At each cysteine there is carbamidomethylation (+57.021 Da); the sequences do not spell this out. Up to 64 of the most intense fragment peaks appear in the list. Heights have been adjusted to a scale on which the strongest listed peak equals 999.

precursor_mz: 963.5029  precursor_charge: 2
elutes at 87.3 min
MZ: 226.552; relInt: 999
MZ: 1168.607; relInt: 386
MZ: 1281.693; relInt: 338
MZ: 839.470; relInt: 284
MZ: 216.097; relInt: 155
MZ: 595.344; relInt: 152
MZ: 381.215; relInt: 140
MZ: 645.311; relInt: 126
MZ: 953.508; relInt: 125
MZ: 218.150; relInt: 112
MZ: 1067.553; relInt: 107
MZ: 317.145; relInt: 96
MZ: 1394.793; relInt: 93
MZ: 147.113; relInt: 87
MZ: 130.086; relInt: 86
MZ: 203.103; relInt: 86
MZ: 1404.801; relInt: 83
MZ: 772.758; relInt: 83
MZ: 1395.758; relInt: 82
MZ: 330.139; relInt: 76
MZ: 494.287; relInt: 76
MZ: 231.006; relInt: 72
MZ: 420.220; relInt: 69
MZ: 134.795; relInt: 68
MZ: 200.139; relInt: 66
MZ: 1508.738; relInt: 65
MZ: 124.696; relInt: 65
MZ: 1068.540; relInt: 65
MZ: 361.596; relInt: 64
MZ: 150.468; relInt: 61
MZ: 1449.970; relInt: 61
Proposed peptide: TTNTNLLTNNPFTLYAK [99%]
Chemical formula: C86H136N22O28; Theoretical neutral mass: 1924.9894 Da; Intensity explained: 55%; Backbone bonds with an ion: 11 of 16; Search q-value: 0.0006; Organism: Fervidobacterium changbaicum
Fragment ions: y1-NH3 = 130.086, y1 = 147.113, y2-H2O = 200.139, b2 = 203.103, internal TN = 216.097, y2 = 218.150, b3 = 317.145, internal NTN = 330.139, y3 = 381.215, y5 = 595.344, b6 = 645.311, y7 = 839.470, y8 = 953.508, y9 = 1067.553, y10 = 1168.607, y11 = 1281.693

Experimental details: The material is from Fervidobacterium changbaicum. Proteolytic enzyme: trypsin. Acquired on Orbitrap Exploris 480.